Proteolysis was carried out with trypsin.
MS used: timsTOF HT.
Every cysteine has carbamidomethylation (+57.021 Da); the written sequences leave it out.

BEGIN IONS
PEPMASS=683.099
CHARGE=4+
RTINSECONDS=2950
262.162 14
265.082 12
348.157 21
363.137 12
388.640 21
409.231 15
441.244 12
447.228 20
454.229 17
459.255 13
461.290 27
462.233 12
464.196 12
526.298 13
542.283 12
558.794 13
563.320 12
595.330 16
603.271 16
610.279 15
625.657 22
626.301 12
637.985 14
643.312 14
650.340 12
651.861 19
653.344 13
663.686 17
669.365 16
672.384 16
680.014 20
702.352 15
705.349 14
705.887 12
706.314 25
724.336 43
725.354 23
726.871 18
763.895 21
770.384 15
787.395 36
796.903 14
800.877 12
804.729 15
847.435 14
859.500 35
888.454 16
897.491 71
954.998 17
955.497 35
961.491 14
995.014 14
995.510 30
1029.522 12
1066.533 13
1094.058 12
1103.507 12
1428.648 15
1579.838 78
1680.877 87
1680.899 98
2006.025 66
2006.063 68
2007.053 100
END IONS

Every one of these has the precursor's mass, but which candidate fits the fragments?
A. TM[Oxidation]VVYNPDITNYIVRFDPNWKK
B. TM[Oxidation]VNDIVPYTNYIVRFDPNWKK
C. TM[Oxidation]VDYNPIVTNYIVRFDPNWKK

A.

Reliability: confident
Matched peaks: y3 461.29, y5 672.38, y6 787.40, y9^2 595.33, y10^2 651.86, y12 1579.84, y13 1680.88, y14^2 897.49, y15^2 955.00, y16 2006.06, y16^3 669.37, b3 348.16, b4 447.23, b5 610.28, b6 724.34, b17^2 1029.52, y6-NH3 770.38, y16-NH3^2 995.01, b6-H2O 706.31, y15^2 iso1 955.50, y16-NH3^2 iso1 995.51, y16 iso1 2007.05